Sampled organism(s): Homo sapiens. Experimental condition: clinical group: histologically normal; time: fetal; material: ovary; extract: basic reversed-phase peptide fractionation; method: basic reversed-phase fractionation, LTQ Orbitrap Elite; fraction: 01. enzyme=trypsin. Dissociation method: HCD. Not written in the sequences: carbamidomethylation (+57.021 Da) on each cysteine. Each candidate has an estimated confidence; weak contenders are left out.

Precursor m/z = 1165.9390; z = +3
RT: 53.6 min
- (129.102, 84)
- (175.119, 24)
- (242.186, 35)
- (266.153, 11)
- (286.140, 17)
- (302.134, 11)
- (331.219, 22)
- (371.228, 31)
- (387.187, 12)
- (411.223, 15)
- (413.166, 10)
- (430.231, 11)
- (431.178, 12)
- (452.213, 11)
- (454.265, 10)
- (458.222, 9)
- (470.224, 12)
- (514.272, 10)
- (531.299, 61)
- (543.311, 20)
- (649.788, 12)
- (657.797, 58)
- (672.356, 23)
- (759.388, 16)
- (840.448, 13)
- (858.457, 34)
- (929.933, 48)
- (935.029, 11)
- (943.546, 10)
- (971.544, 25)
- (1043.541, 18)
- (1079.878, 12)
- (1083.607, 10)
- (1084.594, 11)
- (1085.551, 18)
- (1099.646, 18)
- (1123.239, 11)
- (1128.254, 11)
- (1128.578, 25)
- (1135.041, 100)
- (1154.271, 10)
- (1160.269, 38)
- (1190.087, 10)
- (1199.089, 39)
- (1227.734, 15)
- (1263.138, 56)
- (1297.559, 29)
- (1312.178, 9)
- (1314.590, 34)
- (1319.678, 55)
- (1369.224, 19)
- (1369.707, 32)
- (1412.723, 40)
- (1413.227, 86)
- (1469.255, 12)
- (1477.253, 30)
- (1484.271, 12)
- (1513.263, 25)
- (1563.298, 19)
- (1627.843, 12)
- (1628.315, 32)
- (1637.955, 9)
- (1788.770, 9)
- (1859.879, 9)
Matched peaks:
175.119  y1
242.186  b2
266.153  y4²⁺
302.134  internal ETA
331.219  y2
371.228  b3
387.187  internal AESV
411.223  internal PVVD
430.231  internal KETA
431.178  internal ETAE
454.265  b4-H2O
514.272  y4-NH3
531.299  y4
543.311  b5
657.797  y10²⁺
672.356  b6
759.388  b7
840.448  b8-H2O
858.457  b8
929.933  y15²⁺
943.546  a9
971.544  b9
1085.551  y28³⁺
1099.646  b10
1135.041  y19²⁺
1160.269  precursor-NH3³⁺
1190.087  y20-H2O²⁺
1199.089  y20²⁺
1227.734  b11
1263.138  y21²⁺
1297.559  y10-NH3
1314.590  y10
1319.678  y22²⁺
1369.224  y23²⁺
1412.723  y24²⁺
1413.227  y24²⁺ iso1
1477.253  y25²⁺
1563.298  y27²⁺
1637.955  b15
Candidates, best first:
  LKETAESVLKKPVVDCVVSVPCFYTDAERR, probability 90%
Mods: only the fixed ones; Formula: C153H251N41O48S2; Monoisotopic mass: 3494.7902 Da; Precursor error: +1.4 ppm; Backbone bonds with an ion: 14 of 29; Protein: Heat shock 70 kDa protein 4 (HSPA4, P34932); Species: Homo sapiens; Precursor neutral mass: 3494.795 Da; Residues whose order the peaks leave open: L1-K2, T4-A5, P12-D15, C16-V20, P21-D26, A27-E28